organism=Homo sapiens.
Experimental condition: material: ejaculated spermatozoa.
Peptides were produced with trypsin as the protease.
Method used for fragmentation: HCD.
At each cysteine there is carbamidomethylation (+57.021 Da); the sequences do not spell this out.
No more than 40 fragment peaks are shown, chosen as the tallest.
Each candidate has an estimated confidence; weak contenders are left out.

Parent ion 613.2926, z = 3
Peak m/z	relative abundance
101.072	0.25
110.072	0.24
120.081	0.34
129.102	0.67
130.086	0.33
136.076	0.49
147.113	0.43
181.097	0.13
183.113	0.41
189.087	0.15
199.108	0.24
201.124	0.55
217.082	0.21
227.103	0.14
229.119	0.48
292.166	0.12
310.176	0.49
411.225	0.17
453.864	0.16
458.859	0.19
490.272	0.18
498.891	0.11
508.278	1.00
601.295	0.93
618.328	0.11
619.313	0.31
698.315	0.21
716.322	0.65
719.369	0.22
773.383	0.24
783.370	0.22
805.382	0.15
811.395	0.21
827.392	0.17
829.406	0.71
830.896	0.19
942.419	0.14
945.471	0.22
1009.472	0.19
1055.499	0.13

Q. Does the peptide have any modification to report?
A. Yes, it bears oxidation on M10.

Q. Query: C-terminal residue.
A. That is lysine (K).

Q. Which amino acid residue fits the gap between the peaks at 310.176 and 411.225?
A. The step is 101.049; threonine (T) has residue mass 101.048 and matches it.

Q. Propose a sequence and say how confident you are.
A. LDTLRDDPEM[+15.9949]QPTYK [almost certain]

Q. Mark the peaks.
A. 147.113 y1, 310.176 y2, 411.225 y3, 508.278 y4, 783.370 y6, 1009.472 y8, 698.315 y11^2, 805.382 y13^2, 229.119 b2, 829.406 b7, 1055.499 b9, 129.102 y1-H2O, 130.086 y1-NH3, 292.166 y2-H2O, 490.272 y4-H2O, 618.328 y5-H2O, 619.313 y5-NH3, 719.369 y6-CH4SO, 945.471 y8-CH4SO, 773.383 y13-CH4SO^2, 811.395 b7-H2O, 201.124 a2, 181.097 int. PT-H2O, 189.087 int. DT-CO, 199.108 int. PT, 217.082 int. DT, 227.103 int. PE, 101.072 Imm-Q, 136.076 Imm-Y

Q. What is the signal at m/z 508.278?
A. m/z 508.278 is identified as y4, representing the last 4 residues (PTYK), charge 1+.